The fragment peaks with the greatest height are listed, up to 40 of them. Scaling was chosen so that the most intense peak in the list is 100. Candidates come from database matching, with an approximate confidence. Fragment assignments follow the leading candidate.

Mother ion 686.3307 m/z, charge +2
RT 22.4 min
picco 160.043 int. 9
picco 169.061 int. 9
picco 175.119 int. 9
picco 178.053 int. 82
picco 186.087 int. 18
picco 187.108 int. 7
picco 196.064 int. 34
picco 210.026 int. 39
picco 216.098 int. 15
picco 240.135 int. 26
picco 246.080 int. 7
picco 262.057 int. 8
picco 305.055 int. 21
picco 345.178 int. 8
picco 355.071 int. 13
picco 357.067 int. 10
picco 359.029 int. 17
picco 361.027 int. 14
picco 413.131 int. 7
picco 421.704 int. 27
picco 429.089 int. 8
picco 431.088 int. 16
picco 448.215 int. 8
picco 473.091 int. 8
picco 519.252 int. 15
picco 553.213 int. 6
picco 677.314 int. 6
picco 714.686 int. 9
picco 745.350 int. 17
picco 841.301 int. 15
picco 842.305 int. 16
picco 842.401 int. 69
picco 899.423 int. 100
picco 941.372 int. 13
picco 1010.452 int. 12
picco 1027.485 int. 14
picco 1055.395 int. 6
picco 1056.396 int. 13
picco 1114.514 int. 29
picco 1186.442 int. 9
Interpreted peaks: 175.119 [y1+ +R]; 448.215 [y4+ +GSE]; 519.252 [y5+ +A]; 745.350 [y7+ +PE]; 842.401 [y8+ +P]; 421.704 [y8++]; 899.423 [y9+ +G]; 1027.485 [y10+ +Q]; 1114.514 [y11+ +S]; 345.178 [b4+]; 1010.452 [y10-NH3+]; 240.135 [b3-H2O+]; 186.087 [int QG]; 187.108 [int SV]; 216.098 [int SQ]
Plausible peptides:
#1 ASVSQGPPEAGSER	0.99
PTMs: none; Elemental formula: C55H90N18O23; Monoisotopic mass: 1370.6426 Da; Precursor error: +3.1 ppm; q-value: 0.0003; From protein: Endothelin-3 (Edn3, P48299); Position in protein: 31-44; Order taken from the database: A1-V3, P8-E9, G11-E13

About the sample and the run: Origin (species): Mus musculus. Sample details: material: cerebrospinal fluid. enzyme=trypsin. Peptides were fragmented with HCD and the spectra were recorded on Q Exactive HF.